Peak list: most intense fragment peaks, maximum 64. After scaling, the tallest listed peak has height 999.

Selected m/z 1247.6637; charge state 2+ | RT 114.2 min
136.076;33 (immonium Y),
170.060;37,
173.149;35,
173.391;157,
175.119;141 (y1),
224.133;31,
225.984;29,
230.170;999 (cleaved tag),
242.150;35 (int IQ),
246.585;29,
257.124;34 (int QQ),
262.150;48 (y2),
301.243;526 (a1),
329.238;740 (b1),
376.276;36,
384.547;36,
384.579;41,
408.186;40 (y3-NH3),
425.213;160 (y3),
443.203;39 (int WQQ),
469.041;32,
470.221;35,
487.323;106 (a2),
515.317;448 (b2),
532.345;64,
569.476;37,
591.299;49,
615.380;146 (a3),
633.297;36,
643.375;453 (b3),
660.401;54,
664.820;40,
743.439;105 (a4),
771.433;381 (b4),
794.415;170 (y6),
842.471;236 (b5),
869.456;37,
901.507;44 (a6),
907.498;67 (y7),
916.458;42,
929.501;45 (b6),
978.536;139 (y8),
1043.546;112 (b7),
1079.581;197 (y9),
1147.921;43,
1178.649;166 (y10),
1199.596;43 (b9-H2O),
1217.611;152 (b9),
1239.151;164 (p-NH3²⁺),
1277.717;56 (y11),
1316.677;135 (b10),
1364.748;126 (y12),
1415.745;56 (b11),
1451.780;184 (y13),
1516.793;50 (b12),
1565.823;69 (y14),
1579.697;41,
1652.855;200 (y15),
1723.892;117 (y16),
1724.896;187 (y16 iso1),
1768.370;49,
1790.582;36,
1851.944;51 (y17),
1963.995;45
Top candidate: [+229.1629]-VWQQASNSSVVTAIQQIYSR
Confidence: 0.99
PTMs: a TMT 6/10/11-plex tag on the N-terminus
Formula: C107[13C]4H177N30[15N]O34
Intensity explained: 87%
Backbone bonds with an ion: 17 of 19
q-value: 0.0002
Source protein: SD08189p (Dmel\CG5646, Q9VB24)
Protein positions: 31-50
Neutral mass: 2493.313 Da
Order not fixed by the main ion series: Q15-I17

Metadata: Derived from Drosophila melanogaster. The sample: run type: fraction series; strain: w1118; material: thorax (skeletal muscle), male; mixed conditions: age 1 week and 8 weeks; fraction: 10. Protease used: trypsin. Acquisition details: instrument Orbitrap Fusion, fragmentation HCD.